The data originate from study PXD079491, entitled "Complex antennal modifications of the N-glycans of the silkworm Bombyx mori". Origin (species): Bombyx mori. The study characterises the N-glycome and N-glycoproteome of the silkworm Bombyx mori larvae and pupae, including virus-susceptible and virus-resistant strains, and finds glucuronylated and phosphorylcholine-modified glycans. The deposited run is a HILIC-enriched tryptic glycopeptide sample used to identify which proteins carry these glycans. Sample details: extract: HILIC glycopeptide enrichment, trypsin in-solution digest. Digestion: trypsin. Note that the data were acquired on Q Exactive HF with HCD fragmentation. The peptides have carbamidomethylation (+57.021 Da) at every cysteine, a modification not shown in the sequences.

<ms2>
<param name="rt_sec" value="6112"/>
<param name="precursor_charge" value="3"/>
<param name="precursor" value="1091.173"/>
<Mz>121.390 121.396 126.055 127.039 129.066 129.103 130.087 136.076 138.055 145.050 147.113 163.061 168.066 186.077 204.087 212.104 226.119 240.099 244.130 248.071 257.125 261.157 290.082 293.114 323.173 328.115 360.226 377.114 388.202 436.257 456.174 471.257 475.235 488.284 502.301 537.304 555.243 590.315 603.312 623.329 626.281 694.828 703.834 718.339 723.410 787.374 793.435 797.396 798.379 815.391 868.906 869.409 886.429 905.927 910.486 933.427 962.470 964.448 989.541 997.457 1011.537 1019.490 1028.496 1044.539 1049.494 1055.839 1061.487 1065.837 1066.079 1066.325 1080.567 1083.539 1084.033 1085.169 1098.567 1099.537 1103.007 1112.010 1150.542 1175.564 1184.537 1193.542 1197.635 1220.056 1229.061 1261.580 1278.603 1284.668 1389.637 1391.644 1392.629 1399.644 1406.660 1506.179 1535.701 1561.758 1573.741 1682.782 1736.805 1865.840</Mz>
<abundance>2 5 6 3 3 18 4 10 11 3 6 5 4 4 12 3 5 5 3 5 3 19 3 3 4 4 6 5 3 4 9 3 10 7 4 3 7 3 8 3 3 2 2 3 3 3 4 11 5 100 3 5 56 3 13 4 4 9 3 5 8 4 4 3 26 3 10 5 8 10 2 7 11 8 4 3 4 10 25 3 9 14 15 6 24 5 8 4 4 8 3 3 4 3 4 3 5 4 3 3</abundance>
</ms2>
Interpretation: KVCSPPQITSVSCEYEQQTYAPDDQVNK (0.99)
Explained intensity: 75%; Species: Bombyx mori; Precursor neutral mass: 3270.497 Da; Order taken from the database: K1-C3, P5-Q7, C13-E14
Matched peaks: 815.391: y7, 886.429: y8, 1049.494: y9, 1150.542: y10, 1229.061: b21++, 261.157: y2, 129.103: y1-H2O, 1197.635: b11, 1193.542: b20++, 910.486: b8, 797.396: b7, 475.235: b4, 1061.487: b18++, 1112.010: b19++, 136.076: imm. Y, 1184.537: b20-H2O++, 456.174: int PDDQ, 1278.603: y11, 603.312: y5, 1011.537: b9, 1085.169: prec-H2O+++, 555.243: int PDDQV, 488.284: y4, 147.113: y1, 360.226: y3, 1220.056: b21-H2O++, 226.119: int PQ, 1261.580: y11-NH3, 997.457: b17++, 248.071: int CS, 869.409: y8-NH3, 377.114: int SCE, 1573.741: b14, 323.173: int PPQ, 1406.660: y12, 1284.668: b12, 933.427: b16++, 1103.007: b19-H2O++, 436.257: int PPQI, 1098.567: b10, 1389.637: y12-NH3, 1535.701: y13, 130.087: y1-NH3, 328.115: int PDD, 1865.840: b16, 257.125: int QQ, 590.315: b11-H2O++, 293.114: int EY, 868.906: b15++, 388.202: b3, 1736.805: b15, 718.339: y6, 537.304: int PPQIT, 787.374: b14++, 244.130: y2-NH3, 471.257: y4-NH3, 1506.179: b26++, 290.082: int CE, 703.834: y12++, 694.828: y12-H2O++